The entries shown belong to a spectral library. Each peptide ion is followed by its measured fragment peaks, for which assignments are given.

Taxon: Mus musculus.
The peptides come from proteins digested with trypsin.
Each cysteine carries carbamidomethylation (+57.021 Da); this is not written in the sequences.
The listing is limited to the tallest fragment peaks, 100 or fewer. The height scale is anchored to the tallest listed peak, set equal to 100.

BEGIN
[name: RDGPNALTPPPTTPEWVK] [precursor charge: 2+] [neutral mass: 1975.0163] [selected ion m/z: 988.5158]
(120.081,3%) (126.055,6%) (129.102,16%)(y1-H2O) (130.065,5%) (130.086,9%)(y1-NH3) (138.055,16%)
(147.113,16%)(y1) (159.092,31%)(immonium W) (168.064,7%) (175.119,3%) (185.165,6%) (199.106,6%)(internal TP)
(201.086,3%) (204.086,11%) (213.158,6%) (227.102,20%)(internal PE) (246.182,15%)(y2) (258.159,6%)
(272.135,11%)(b2) (275.207,4%) (284.196,3%) (302.168,5%) (328.150,4%)(internal TPE) (366.138,3%)
(385.185,5%) (404.206,3%) (413.180,21%)(internal PEW) (432.262,22%)(y3) (476.251,4%) (484.255,5%)
(487.284,5%) (494.263,6%)(internal PPPTT) (512.252,10%)(internal PEWV) (540.248,4%)(b5) (558.793,3%)(b11++) (574.318,6%)
(611.292,5%)(b6) (623.308,3%) (642.326,4%) (650.836,8%)(b13-H2O++) (658.238,3%) (658.355,44%)(y5)
(659.836,3%)(b13++) (696.378,4%)(a7) (720.358,11%) (724.375,14%)(b7) (744.400,6%) (759.398,8%)(y6)
(760.412,4%) (764.387,4%)(b15-NH3++) (769.897,6%) (772.887,7%)(b15++) (780.403,3%) (781.398,15%)
(797.426,12%)(a8) (807.411,14%)(b8-H2O) (808.397,7%)(b8-NH3) (825.419,100%)(b8) (844.442,3%)(y16-NH3++) (860.460,3%)(y7)
(865.927,7%)(b16++) (866.427,9%)(b16++ 13C) (878.442,9%) (882.434,4%) (906.436,6%) (906.955,3%)(b17-NH3++)
(915.459,5%)(b17++) (915.967,6%)(b17++ 13C) (922.470,6%)(b9) (923.462,3%) (957.498,8%)(y8) (966.503,9%)
(967.000,11%) (967.489,4%) (970.506,6%) (979.499,10%)(precursor-H2O++) (980.003,22%)(precursor-NH3++) (1005.498,7%)
(1019.512,3%)(b10) (1054.558,7%)(y9) (1115.533,4%) (1151.609,43%)(y10) (1153.595,3%) (1173.597,3%)
(1199.607,4%)(b12-H2O) (1217.625,12%)(b12) (1244.652,3%) (1252.653,4%)(y11) (1273.681,3%) (1274.652,11%)
(1290.682,15%)(a13) (1300.666,12%)(b13-H2O) (1318.670,40%)(b13) (1426.330,3%) (1516.800,5%) (1544.776,24%)(b15)
(1702.874,4%) (1730.837,7%)(b16) (1731.815,4%) (1830.915,3%)
END
P(correct): 99%

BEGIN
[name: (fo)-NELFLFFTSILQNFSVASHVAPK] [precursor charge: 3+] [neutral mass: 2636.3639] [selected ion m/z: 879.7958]
(102.055,13%)(immonium E) (110.071,5%)(immonium H) (110.181,5%) (120.081,24%)(immonium F) (129.102,9%)(y1-H2O) (130.086,4%)(y1-NH3)
(136.076,9%) (143.044,5%)(b1) (147.112,4%)(y1) (175.119,6%) (178.286,4%) (184.073,29%)
(194.405,4%) (201.123,8%)(internal SI) (212.102,4%) (226.155,5%)(y2-H2O) (233.165,11%)(internal LF-CO) (242.147,4%)(internal LQ)
(244.092,10%)(a2) (244.167,23%)(y2) (254.142,6%) (255.060,13%)(b2-NH3) (258.391,4%) (261.159,16%)(internal LF)
(272.087,81%)(b2) (284.160,8%) (315.202,18%)(y3) (318.144,10%) (333.822,4%) (357.177,23%)(a3)
(367.159,7%)(b3-H2O) (385.171,100%)(b3) (408.231,4%) (414.268,6%)(y4) (431.226,5%) (466.236,6%)
(532.239,51%)(b4) (550.302,5%) (578.294,10%) (581.306,5%) (638.359,8%)(y6) (645.323,12%)(b5)
(691.364,5%) (709.394,18%)(y7) (808.454,8%)(y8) (895.495,15%)(y9) (923.486,9%)(y17++) (997.025,7%)(y18++)
(1042.561,15%)(y10) (1156.598,21%)(y11) (1157.616,7%) (1267.660,11%) (1284.671,14%)(y12) (1362.666,6%)
(1380.717,5%)(y13-NH3) (1397.756,28%)(y13) (1597.855,9%)(y15) (2381.060,5%)
END
P(correct): 90%